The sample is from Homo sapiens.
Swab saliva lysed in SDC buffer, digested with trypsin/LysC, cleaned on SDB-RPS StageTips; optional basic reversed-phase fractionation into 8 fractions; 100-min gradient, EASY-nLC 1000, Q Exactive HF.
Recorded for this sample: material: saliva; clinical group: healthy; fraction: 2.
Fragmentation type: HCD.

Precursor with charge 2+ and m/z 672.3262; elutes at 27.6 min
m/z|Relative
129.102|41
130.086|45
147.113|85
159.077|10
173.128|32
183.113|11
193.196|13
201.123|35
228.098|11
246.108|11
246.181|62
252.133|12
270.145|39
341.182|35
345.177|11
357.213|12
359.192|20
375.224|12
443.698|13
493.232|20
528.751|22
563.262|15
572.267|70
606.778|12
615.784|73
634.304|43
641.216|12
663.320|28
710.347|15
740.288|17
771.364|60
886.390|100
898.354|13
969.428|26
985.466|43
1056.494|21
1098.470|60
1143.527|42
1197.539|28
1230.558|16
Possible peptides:
- LSSAVDHGSDEVK: 99%
Mass error: +1.0 ppm; Matched intensity: 95%; Bond coverage: 10 of 12; Taxon: Homo sapiens; Measured neutral mass: 1342.638 Da
Ion assignments: y8 (886.390); y1 (147.113); y12^2+ (615.784); y11^2+ (572.267); y2 (246.181); b11 (1098.470); y7 (771.364); y1-NH3 (130.086); y9 (985.466); y6 (634.304); y11 (1143.527); y1-H2O (129.102); b3-H2O (270.145); b2 (201.123); b4-H2O (341.182); a2 (173.128); b12 (1197.539); parent-H2O^2+ (663.320); b10 (969.428); y10^2+ (528.751); y10 (1056.494); y9^2+ (493.232); b4 (359.192); y12 (1230.558); y11-H2O^2+ (563.262); b7 (710.347); y8^2+ (443.698); y12-H2O^2+ (606.778); y3 (375.224); y3-H2O (357.213); int. SSA-H2O (228.098); b2-H2O (183.113); int. SSA (246.108); int. SSAV (345.177); int. SA (159.077)